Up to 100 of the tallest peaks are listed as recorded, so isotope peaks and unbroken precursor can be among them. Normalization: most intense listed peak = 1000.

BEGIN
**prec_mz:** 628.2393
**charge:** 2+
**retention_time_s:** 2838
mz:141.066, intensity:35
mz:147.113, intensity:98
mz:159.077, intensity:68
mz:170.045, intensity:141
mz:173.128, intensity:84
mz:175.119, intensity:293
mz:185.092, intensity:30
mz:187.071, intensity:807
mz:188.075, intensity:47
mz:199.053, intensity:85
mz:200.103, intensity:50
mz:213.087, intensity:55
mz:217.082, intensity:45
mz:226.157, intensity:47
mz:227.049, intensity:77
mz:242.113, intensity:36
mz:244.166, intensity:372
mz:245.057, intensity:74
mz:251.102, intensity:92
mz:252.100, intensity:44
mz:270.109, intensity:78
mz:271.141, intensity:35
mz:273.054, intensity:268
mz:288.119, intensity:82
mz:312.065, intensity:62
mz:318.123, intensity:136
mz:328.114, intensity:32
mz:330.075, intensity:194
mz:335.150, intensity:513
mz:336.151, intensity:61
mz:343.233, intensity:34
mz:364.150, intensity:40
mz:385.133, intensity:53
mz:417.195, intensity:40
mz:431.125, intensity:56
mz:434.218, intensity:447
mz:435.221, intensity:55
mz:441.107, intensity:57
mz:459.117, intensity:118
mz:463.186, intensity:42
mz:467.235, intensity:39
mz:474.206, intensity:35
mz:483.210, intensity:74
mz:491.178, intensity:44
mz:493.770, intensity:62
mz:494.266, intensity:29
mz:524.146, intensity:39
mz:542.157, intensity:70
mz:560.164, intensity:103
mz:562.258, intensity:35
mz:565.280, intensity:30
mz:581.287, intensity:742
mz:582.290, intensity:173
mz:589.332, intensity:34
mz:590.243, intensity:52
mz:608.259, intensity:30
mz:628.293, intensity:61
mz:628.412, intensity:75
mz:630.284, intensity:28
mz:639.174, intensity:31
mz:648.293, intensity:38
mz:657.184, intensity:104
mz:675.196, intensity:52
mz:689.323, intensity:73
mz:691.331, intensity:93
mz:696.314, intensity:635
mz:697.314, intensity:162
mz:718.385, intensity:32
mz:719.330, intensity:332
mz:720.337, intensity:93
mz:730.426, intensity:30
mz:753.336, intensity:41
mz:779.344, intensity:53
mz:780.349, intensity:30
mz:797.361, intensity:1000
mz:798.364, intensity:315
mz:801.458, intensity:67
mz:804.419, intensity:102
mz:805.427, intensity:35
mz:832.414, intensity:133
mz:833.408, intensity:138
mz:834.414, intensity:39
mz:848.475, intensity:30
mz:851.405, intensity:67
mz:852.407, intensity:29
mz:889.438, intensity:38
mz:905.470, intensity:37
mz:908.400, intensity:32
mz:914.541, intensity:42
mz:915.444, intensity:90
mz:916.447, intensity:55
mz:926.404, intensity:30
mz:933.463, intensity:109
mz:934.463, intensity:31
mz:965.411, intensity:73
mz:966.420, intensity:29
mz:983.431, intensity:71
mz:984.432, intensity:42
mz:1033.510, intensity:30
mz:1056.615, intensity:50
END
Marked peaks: 159.077 int(EG-CO); 175.119 y1; 187.071 int(EG); 188.075 int(EG) 13C; 217.082 int(TD); 245.057 a2; 270.109 int(GET-H2O); 273.054 b2; 288.119 int(GET); 312.065 b3-H2O; 318.123 y2-NH3; 330.075 b3; 335.150 y2; 336.151 y2 13C; 364.150 int(TDF); 417.195 y3-NH3; 431.125 a4; 434.218 y3; 435.221 y3 13C; 441.107 b4-H2O; 459.117 b4; 483.210 y8-H2O^2; 542.157 b5-H2O; 560.164 b5; 581.287 y4; 582.290 y4 13C; 657.184 b6-H2O; 675.196 b6; 696.314 y5; 697.314 y5 13C; 779.344 y6-H2O; 780.349 y6-H2O 13C; 797.361 y6; 798.364 y6 13C; 908.400 y7-H2O; 926.404 y7; 965.411 y8-H2O; 966.420 y8-H2O 13C; 983.431 y8; 984.432 y8 13C
Putative IDs:
* C[+39.9949]EGETDFVC[+57.0215]R	0.75
* something else	0.25

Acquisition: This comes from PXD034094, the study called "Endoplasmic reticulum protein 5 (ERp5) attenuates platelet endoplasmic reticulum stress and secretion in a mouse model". The sample was prepared from Mus musculus. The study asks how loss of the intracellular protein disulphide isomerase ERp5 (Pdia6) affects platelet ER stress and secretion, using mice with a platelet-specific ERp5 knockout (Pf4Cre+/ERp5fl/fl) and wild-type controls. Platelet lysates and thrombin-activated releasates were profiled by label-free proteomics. The digest was prepared with trypsin. The instrument in this experiment was Q Exactive HF; ions were fragmented by HCD.